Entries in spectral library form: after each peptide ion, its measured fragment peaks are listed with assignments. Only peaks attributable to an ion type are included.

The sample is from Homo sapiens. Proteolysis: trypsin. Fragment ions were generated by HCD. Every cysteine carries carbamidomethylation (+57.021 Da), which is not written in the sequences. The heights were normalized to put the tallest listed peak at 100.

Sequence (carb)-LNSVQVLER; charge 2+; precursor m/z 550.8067
[84.045,16] (Imm-E-H2O)
[86.097,97] (Imm-L/I)
[87.056,23] (Imm-N)
[101.071,4] (Imm-Q)
[129.102,97] (a1)
[157.097,67] (b1)
[158.092,8] (y1-NH3)
[175.119,56] (y1)
[184.072,9] (int NS-H2O)
[202.082,9] (int NS)
[228.134,34] (int VQ)
[271.139,27] (b2)
[297.156,16] (int SVQ-H2O)
[304.163,22] (y2)
[315.166,9] (int SVQ)
[340.161,62] (b3-H2O)
[358.170,15] (b3)
[417.244,34] (y3)
[439.229,20] (b4-H2O)
[463.758,9] (y8-H2O^2)
[516.314,46] (y4)
[626.361,9] (y5-H2O)
[627.345,17] (y5-NH3)
[644.372,100] (y5)
[743.442,33] (y6)
[830.472,30] (y7)
[926.500,4] (b8)
[944.511,20] (y8)
Reliability: 0.99

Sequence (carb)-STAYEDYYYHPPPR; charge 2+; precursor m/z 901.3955
[110.069,5] (Imm-H)
[136.073,12] (Imm-Y)
[175.116,13] (y1)
[214.082,16] (b2-H2O)
[232.093,5] (b2)
[272.172,6] (y2)
[285.119,22] (b3-H2O)
[293.114,4] (int YE)
[303.130,27] (b3)
[352.196,3] (y3-NH3)
[369.224,15] (y3)
[408.141,6] (int YED)
[449.251,4] (y4-NH3)
[466.197,9] (b4)
[466.277,100] (y4)
[546.770,3] (y8^2)
[595.239,4] (b5)
[603.337,16] (y5)
[710.262,8] (b6)
[750.340,3] (y11^2)
[766.399,13] (y6)
[873.322,7] (b7)
[892.884,3] (prec-NH3^2)
[929.462,12] (y7)
[1036.378,3] (b8)
[1092.528,11] (y8)
[1207.556,12] (y9)
[1336.589,14] (y10)
[1499.666,9] (y11)
Reliability: 0.99

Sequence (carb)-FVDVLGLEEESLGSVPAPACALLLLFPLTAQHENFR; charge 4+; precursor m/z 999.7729
[120.081,26] (Imm-F)
[141.102,6] (int PA-CO)
[163.086,29] (a1)
[169.097,8] (int PA)
[187.108,6] (int SV)
[191.081,59] (b1)
[259.092,8] (int EE)
[290.150,23] (b2)
[314.171,4] (int VDV)
[329.127,8] (int PAC)
[337.187,5] (int PAPA)
[388.135,5] (int EEE)
[400.164,7] (int APAC)
[405.176,100] (b3)
[476.250,13] (a4)
[497.214,4] (int PAPAC)
[504.245,81] (b4)
[513.249,12] (int PACAL)
[568.253,7] (int PAPACA)
[606.809,12] (y10^2)
[617.330,21] (b5)
[626.333,16] (int PACALL)
[674.350,28] (b6)
[680.342,7] (y11^2)
[702.330,7] (y5)
[737.730,9] (y19^3)
[787.437,12] (b7)
[793.761,7] (y21^3)
[813.356,4] (y6-NH3)
[830.395,4] (y6)
[884.395,5] (y7-NH3)
[901.423,6] (y7)
[916.477,5] (b8)
[1002.474,8] (y8)
[1106.091,12] (y19^2)
[1115.560,4] (y9)
[1190.138,72] (y21^2)
[1212.612,62] (y10)
[1311.703,8] (y24^2)
[1359.680,38] (y11)
[1472.763,19] (y12)
[1585.852,11] (y13)
[1698.936,6] (y14)
Reliability: 0.99

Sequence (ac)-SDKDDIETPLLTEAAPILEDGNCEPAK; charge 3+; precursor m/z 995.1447
[102.055,16] (a1)
[129.102,28] (y1-H2O)
[130.086,16] (y1-NH3)
[147.113,28] (y1)
[183.149,37] (int PL-CO)
[200.139,13] (y2-H2O)
[211.144,38] (int PL)
[231.097,17] (int ET)
[302.133,16] (int TEA)
[315.202,28] (y3)
[324.228,14] (int PLL)
[513.222,10] (b9-H2O^2)
[578.772,14] (b10^2)
[603.222,10] (b5)
[635.313,16] (b11^2)
[671.819,47] (y12^2)
[676.832,20] (b12-H2O^2)
[685.837,14] (b12^2)
[716.304,20] (b6)
[741.353,15] (b13-H2O^2)
[775.338,24] (y7)
[777.370,10] (b14-NH3^2)
[845.350,21] (b7)
[890.363,19] (y8)
[928.386,31] (b8-H2O)
[946.398,42] (b8)
[1019.406,34] (y9)
[1132.493,30] (y10)
[1156.540,30] (b10)
[1269.624,15] (b11)
[1342.630,100] (y12)
[1413.672,11] (y13)
Reliability: 0.99